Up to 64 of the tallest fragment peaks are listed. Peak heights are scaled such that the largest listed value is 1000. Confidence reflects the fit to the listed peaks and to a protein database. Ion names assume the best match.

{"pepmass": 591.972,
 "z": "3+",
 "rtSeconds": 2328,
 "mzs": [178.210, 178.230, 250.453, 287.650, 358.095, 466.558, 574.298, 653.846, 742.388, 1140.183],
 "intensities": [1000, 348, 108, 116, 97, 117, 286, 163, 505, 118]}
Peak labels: {"574.30": "y5+", "287.65": "y5++", "742.39": "y7+", "653.85": "y11++"}
Leading candidate: AGAGPGGPPQK[GG]PAPSSQR
Est. probability: 60%
Neutral mass: 1772.894 Da

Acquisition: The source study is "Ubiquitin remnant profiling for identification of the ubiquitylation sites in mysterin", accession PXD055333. The specimen is from Homo sapiens. Sample conditions: strain: HEK293T; material: cells; extract: K-ε-GG ubiquitin remnant peptide enrichment. Digestion protease: trypsin. Instrument: Orbitrap Fusion Lumos, HCD.